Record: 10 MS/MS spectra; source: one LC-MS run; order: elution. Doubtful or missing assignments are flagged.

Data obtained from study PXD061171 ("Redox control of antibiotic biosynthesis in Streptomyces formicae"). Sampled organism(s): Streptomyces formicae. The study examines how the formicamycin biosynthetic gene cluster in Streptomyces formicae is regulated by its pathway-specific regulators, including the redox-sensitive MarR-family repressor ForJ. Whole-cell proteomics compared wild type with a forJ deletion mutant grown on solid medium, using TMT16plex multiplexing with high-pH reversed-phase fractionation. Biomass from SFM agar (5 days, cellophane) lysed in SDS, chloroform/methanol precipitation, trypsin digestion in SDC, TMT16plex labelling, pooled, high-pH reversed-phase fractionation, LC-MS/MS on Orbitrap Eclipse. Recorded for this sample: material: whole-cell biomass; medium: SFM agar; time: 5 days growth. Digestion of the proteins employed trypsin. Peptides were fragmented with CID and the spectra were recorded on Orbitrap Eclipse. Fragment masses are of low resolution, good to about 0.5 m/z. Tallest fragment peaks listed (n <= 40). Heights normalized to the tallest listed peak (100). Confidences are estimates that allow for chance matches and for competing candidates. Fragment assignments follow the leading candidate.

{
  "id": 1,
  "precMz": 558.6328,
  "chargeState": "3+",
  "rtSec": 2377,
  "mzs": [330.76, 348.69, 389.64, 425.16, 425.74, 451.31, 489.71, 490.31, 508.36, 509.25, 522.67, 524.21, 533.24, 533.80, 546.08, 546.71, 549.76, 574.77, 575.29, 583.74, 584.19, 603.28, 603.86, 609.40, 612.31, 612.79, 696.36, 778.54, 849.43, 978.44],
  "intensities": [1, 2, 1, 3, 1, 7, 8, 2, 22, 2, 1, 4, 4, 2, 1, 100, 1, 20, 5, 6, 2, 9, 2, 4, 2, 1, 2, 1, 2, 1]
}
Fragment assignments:
m/z 425.16: b6++
m/z 451.31: y1+
m/z 489.71: b7++
m/z 508.36: y2+
m/z 509.25: y2+ 13C
m/z 524.21: b8-H2O++
m/z 574.77: b9-H2O++
m/z 583.74: b9++
m/z 603.28: b10-H2O++
m/z 609.40: y3+
m/z 696.36: y4+
m/z 849.43: b6+
m/z 978.44: b7+
Likeliest peptide: [TMTpro]-TGEDAAESTGK[TMTpro] [firm]

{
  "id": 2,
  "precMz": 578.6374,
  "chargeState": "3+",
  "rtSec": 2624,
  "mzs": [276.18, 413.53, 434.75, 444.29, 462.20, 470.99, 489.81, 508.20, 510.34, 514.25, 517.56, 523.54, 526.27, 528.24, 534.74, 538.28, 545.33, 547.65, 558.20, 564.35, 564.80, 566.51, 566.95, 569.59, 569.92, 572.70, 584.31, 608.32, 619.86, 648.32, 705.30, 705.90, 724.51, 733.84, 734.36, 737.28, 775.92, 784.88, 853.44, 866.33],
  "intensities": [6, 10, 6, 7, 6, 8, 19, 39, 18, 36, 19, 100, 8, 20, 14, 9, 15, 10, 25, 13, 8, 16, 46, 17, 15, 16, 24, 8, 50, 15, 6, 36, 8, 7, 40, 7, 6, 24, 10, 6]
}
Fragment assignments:
m/z 434.75: y8++
m/z 462.20: b6++
m/z 510.34: y4+
m/z 572.70: parent-H2O+++
m/z 608.32: b3+
m/z 724.51: y6+
m/z 737.28: b4+
m/z 866.33: b5+
Likeliest peptide: [TMTpro]-STDEEGSTIHVVR [good]

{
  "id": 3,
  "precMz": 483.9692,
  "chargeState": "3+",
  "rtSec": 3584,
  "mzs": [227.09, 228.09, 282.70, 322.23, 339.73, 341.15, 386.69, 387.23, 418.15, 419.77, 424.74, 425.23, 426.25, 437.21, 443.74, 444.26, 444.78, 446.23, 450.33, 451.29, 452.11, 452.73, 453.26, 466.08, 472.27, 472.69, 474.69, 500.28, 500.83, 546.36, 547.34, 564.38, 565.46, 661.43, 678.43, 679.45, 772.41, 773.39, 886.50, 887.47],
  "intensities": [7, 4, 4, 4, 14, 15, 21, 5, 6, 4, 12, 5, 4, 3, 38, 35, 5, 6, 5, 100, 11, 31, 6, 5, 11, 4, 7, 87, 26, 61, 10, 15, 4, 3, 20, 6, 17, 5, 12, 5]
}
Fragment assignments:
m/z 282.70: y2++
m/z 339.73: y3++
m/z 386.69: b4++
m/z 418.15: b1+
m/z 443.74: b5++
m/z 451.29: y1+
m/z 452.11: y1+ 13C
m/z 452.73: y5++
m/z 500.28: b6++
m/z 546.36: b2+
m/z 564.38: y2+
m/z 565.46: y2+ 13C
m/z 661.43: y3-NH3+
m/z 678.43: y3+
m/z 679.45: y3+ 13C
m/z 772.41: b4+
m/z 773.39: b4+ 13C
m/z 886.50: b5+
Likeliest peptide: [TMTpro]-IQPENIK[TMTpro] [firm]

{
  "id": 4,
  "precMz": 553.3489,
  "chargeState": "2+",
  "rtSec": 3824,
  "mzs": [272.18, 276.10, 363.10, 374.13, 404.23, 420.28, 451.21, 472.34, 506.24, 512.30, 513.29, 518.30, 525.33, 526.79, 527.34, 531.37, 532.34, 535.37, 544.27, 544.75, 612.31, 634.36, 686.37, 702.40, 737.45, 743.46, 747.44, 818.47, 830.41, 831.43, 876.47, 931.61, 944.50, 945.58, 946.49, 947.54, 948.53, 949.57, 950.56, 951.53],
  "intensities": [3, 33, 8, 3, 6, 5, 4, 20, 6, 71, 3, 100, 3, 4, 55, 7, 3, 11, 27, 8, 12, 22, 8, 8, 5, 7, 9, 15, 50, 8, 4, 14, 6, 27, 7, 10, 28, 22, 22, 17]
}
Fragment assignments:
m/z 404.23: b1+
m/z 472.34: y4+
m/z 544.27: parent-H2O++
m/z 634.36: b3+
m/z 702.40: y6+
m/z 747.44: b4+
m/z 818.47: b5+
m/z 931.61: b6+
Likeliest peptide: [TMTpro]-VTEIALR [fair]; [TMTpro]-VTELALR [speculative]

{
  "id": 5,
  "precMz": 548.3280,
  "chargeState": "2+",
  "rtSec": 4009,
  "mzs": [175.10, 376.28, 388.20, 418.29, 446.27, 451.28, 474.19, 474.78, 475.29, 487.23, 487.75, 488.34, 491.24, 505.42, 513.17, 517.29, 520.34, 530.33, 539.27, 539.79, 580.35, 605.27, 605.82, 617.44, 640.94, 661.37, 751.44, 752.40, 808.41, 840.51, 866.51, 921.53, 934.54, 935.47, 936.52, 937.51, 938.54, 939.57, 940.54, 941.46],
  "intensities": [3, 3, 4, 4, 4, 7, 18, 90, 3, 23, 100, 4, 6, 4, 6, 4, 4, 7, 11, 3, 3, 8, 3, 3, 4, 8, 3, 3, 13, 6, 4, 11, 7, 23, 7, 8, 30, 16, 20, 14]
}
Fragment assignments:
m/z 175.10: y1+
m/z 418.29: y3-NH3+
m/z 474.19: b2-NH3+
m/z 491.24: b2+
m/z 520.34: a3+
m/z 539.27: parent-H2O++
m/z 605.27: y5+
m/z 661.37: b4+
m/z 808.41: b5+
m/z 921.53: b6+
Likeliest peptide: [TMTpro]-GEGIFLR [good]

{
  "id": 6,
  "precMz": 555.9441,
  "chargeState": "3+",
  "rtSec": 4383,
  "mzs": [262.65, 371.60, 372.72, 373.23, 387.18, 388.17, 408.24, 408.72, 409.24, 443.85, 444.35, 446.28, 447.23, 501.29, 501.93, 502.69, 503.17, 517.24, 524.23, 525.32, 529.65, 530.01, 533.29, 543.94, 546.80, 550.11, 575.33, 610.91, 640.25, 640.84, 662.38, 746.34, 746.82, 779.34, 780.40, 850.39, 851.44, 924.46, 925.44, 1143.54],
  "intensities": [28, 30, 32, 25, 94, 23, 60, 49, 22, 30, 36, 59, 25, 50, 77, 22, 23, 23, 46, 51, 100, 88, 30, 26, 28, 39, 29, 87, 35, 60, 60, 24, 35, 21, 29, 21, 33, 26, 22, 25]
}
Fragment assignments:
m/z 262.65: y4++
m/z 371.60: y6++
m/z 387.18: y3+
m/z 388.17: y3+ 13C
m/z 524.23: y4+
m/z 533.29: b2+
m/z 550.11: parent-H2O+++
m/z 640.25: b8++
m/z 662.38: b3+
m/z 746.82: b10++
m/z 924.46: b5+
Likeliest peptide: [TMTpro]-LDEFDAFHPDR [firm]

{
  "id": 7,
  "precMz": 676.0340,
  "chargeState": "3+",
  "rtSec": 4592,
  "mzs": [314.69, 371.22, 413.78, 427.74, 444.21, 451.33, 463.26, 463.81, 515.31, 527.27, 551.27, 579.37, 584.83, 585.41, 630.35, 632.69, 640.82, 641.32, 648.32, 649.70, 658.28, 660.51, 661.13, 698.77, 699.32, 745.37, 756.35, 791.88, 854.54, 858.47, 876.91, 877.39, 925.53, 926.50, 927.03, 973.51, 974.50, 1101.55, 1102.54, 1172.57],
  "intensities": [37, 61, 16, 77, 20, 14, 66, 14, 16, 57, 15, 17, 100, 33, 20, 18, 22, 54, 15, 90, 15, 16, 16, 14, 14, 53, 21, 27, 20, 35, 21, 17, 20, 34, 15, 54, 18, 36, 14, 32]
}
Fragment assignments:
m/z 314.69: b3++
m/z 371.22: b4++
m/z 427.74: b5++
m/z 444.21: y4+
m/z 463.26: b6++
m/z 515.31: y5+
m/z 527.27: b7++
m/z 551.27: y10++
m/z 584.83: b8++
m/z 630.35: y6+
m/z 641.32: b9++
m/z 699.32: b10++
m/z 745.37: y7+
m/z 756.35: b11++
m/z 791.88: b12++
m/z 854.54: b5+
m/z 858.47: y8+
m/z 876.91: b14++
m/z 925.53: b6+
m/z 926.50: b15++
m/z 973.51: y9+
m/z 974.50: y9+ 13C
m/z 1101.55: y10+
m/z 1102.54: y10+ 13C
m/z 1172.57: y11+
Likeliest peptide: [TMTpro]-HADLLAQDLDDAGLVR [firm]

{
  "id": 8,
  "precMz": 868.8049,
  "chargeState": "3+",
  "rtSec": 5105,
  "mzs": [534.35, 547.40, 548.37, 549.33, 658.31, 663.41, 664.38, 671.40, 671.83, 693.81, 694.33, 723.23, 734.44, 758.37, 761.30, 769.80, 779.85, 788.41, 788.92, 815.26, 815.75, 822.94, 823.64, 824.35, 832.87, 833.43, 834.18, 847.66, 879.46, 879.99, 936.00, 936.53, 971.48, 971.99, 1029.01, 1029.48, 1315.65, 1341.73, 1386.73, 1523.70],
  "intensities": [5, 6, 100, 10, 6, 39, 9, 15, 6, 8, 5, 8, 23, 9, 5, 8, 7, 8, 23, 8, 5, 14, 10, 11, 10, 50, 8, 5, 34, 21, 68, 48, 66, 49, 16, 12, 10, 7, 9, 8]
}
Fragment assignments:
m/z 534.35: b3+
m/z 548.37: y2+
m/z 549.33: y2+ 13C
m/z 658.31: b10++
m/z 663.41: y3+
m/z 664.38: y3+ 13C
m/z 693.81: b11++
m/z 734.44: y4+
m/z 758.37: b12++
m/z 822.94: b13++
m/z 847.66: y5+
m/z 879.46: b14++
m/z 936.00: b15++
m/z 971.48: b16++
m/z 1029.01: b17++
m/z 1315.65: b10+
m/z 1386.73: b11+
Likeliest peptide: [TMTpro]-GATPQEDQALAEELLADPK[TMTpro] [good]

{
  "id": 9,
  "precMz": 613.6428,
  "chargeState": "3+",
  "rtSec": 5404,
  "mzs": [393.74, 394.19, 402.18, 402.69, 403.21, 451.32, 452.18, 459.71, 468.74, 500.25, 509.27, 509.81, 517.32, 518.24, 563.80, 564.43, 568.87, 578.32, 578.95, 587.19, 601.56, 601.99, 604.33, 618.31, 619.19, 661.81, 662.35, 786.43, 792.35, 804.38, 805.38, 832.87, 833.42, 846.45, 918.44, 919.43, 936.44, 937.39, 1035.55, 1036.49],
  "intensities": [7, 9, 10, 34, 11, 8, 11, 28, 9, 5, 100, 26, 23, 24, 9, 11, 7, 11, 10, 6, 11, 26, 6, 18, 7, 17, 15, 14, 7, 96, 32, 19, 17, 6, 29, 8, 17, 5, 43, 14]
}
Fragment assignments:
m/z 393.74: y6-H2O++
m/z 402.18: y3+
m/z 402.69: y6++
m/z 452.18: y7++
m/z 468.74: b5++
m/z 500.25: y4-NH3+
m/z 509.27: b6-H2O++
m/z 517.32: y4+
m/z 518.24: b6++
m/z 618.31: y5+
m/z 619.19: y5+ 13C
m/z 661.81: b8++
m/z 786.43: y6-H2O+
m/z 792.35: b3+
m/z 804.38: y6+
m/z 805.38: y6+ 13C
m/z 832.87: b11++
m/z 918.44: b5-H2O+
m/z 919.43: b5-H2O+ 13C
m/z 936.44: b5+
m/z 937.39: b5+ 13C
m/z 1035.55: b6+
m/z 1036.49: b6+ 13C
Likeliest peptide: [TMTpro]-WWDGSVWTDQVR [firm]

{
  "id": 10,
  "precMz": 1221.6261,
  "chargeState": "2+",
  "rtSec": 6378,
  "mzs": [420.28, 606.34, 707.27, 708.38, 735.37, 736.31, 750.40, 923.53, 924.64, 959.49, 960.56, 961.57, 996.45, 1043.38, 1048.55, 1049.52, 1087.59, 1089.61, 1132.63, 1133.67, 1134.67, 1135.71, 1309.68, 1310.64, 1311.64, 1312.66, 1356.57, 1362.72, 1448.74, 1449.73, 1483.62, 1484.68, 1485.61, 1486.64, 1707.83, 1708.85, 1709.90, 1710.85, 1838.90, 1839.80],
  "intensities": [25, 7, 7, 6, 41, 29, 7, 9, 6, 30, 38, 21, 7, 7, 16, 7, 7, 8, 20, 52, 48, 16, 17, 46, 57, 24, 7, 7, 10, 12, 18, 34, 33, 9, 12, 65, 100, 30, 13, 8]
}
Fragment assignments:
m/z 420.28: b1+
m/z 606.34: b2+
m/z 707.27: a3+
m/z 735.37: b3+
m/z 959.49: y8+
m/z 1087.59: y9+
m/z 1483.62: b9+
m/z 1707.83: y14+
m/z 1838.90: b12-H2O+
Likeliest peptide: [TMTpro]-DWEPYSC[Carbamidomethyl]LQPLYNLLAR [good]